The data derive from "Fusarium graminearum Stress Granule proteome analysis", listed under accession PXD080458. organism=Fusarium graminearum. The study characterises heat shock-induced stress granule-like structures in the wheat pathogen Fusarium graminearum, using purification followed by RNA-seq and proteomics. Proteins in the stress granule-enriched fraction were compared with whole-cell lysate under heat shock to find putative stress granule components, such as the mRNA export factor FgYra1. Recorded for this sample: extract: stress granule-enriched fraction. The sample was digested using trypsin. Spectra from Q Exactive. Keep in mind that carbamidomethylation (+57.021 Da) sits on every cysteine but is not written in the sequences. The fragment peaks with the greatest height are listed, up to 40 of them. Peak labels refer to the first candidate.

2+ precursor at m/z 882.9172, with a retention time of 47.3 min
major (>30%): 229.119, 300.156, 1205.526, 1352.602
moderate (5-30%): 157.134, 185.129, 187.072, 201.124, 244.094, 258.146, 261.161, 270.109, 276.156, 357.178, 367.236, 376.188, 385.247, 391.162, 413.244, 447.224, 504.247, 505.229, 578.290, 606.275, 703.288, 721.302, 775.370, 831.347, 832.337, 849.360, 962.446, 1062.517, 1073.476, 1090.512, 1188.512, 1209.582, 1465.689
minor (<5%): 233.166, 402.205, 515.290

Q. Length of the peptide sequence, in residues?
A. Number of residues: 15.

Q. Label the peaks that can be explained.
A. 276.156 y(2) +EK, 505.229 y(4) +ND, 606.275 y(5) +T, 721.302 y(6) +D, 849.360 y(7) +Q, 962.446 y(8) +L, 1090.512 y(9) +Q, 1205.526 y(10) +D, 1352.602 y(11) +F, 1465.689 y(12) +L, 229.119 b(2) +LD, 300.156 b(3) +A, 413.244 b(4) +L, 258.146 y(2)-H2O, 703.288 y(6)-H2O, 831.347 y(7)-H2O, 832.337 y(7)-NH3, 1073.476 y(9)-NH3, 1188.512 y(10)-NH3, 201.124 a(2), 385.247 a(4), 157.134 int. AL-CO, 185.129 int. AL, 187.072 int. DA, 233.166 int. LF-CO, 244.094 int. DQ, 261.161 int. LF, 357.178 int. DQL, 376.188 int. LFD, 391.162 int. FDQ, 447.224 int. DALF, 504.247 int. LFDQ

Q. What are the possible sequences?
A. LDALFDQLQDTNDEK
Confidence in the match: firm
Other possibilities: -

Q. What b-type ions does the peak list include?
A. b2, b3 and b4.

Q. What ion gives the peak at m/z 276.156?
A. The signal at m/z 276.156 corresponds to y(2), namely the last 2 residues (EK), charge 1+.

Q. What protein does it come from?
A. Defective in cullin neddylation protein (FUG_LOCUS477400, A0A4E9EHT8, Gibberella zeae), residues 110 to 124.

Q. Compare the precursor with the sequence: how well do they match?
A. m/z (calc) = 882.9180; error = -0.9 ppm.